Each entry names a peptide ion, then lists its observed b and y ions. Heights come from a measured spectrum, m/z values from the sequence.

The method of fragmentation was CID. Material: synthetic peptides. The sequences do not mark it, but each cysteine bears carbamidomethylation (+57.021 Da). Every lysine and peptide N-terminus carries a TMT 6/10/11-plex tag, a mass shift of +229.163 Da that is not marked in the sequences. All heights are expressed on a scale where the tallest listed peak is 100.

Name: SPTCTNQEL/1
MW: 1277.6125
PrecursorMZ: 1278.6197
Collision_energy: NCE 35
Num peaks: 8
515.30 6 b3
675.33 10 b4
764.32 2 y6
776.38 13 b5
890.42 26 b6
962.42 48 y8
1018.48 45 b7
1147.53 100 b8

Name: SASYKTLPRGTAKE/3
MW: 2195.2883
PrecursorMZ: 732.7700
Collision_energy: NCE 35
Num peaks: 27
288.68 7 y3(2+)
317.20 14 b1
388.24 21 b2
475.27 14 b3
494.29 21 y7(2+)
498.30 14 b5(2+)
505.32 21 y2
548.82 36 b6(2+)
550.83 29 y8(2+)
576.36 14 y3
601.36 14 y9(2+)
605.37 100 b7(2+)
638.33 7 b4
653.89 21 b8(2+)
677.40 21 y4
779.99 21 y10(2+)
846.50 29 b12(2+)
861.52 36 y11(2+)
905.04 29 y12(2+)
940.55 86 y13(2+)
987.58 29 y7
995.59 21 b5
1025.12 7 b13(2+)
1096.64 7 b6
1201.71 7 y9
1209.72 21 b7
1306.78 14 b8

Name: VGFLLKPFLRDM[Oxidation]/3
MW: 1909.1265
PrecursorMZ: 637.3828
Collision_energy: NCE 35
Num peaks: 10
329.24 6 b1
533.33 12 b3
550.27 24 y4
558.88 100 b6(2+)
576.33 6 y7(2+)
607.41 6 b7(2+)
737.48 12 b9(2+)
759.50 18 b5
791.45 18 y11(2+)
794.39 18 y6

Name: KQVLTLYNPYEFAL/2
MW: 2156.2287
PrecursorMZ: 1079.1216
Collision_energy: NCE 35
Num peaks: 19
587.43 3 b1
652.92 12 b7(2+)
709.94 41 b8(2+)
715.49 3 b2
739.37 8 y6
758.47 7 b9(2+)
814.56 7 b3
840.00 13 b10(2+)
853.41 2 y7
904.52 100 b11(2+)
927.64 11 b4
978.06 73 b12(2+)
1013.57 71 b13(2+)
1016.47 1 y8
1028.69 10 b5
1141.77 12 b6
1304.83 24 b7
1418.88 42 b8
1678.99 1 b10

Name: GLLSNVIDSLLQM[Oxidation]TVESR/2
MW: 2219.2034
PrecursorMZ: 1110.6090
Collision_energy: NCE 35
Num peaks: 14
400.28 9 b2
513.36 18 b3
600.39 9 b4
714.43 18 b5
813.50 27 b6
926.59 18 b7
979.49 18 y8
1041.61 100 b8
1092.57 18 y9
1179.60 45 y10
1241.73 9 b10
1294.63 9 y11
1354.81 18 b11
1407.71 9 y12

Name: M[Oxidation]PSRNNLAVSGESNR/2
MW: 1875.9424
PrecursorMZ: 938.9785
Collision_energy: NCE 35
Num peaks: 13
376.19 26 y3
377.21 5 b1
649.29 5 y6
748.36 5 y7
750.88 32 y14(2+)
751.39 11 b12(2+)
819.40 16 y8
831.43 100 b5
851.92 16 b14(2+)
1046.52 5 y10
1160.57 11 y11
1501.76 32 b12
1702.84 11 b14

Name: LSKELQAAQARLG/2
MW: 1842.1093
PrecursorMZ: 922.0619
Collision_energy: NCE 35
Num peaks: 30
343.25 8 b1
343.70 2 y7(2+)
345.22 4 y3
416.26 8 y4
430.29 9 b2
464.27 2 y9(2+)
528.79 2 y10(2+)
544.32 8 y5
579.37 20 b6(2+)
615.36 41 y6
650.41 26 b8(2+)
686.39 23 y7
707.42 8 y11(2+)
714.43 41 b9(2+)
749.95 37 b10(2+)
750.94 41 y12(2+)
787.54 30 b3
814.45 37 y8
828.00 100 b11(2+)
884.55 22 b12(2+)
927.54 25 y9
1029.67 17 b5
1056.58 19 y10
1157.73 29 b6
1228.77 17 b7
1299.80 17 b8
1413.84 9 y11
1427.86 11 b9
1498.90 8 b10
1500.87 27 y12

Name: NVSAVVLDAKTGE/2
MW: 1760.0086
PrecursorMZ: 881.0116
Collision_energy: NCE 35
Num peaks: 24
344.21 8 b1
443.28 8 b2
530.31 7 b3
531.31 2 y8(2+)
580.84 1 y9(2+)
601.35 15 b4
616.36 5 y10(2+)
663.39 5 y4
700.42 23 b5
728.45 21 b10(2+)
734.42 45 y5
778.97 11 b11(2+)
799.49 23 b6
807.48 11 b12(2+)
849.45 100 y6
912.57 7 b7
962.54 15 y7
1027.60 31 b8
1061.60 19 y8
1098.64 3 b9
1160.67 7 y9
1231.71 5 y10
1318.74 12 y11
1417.81 3 y12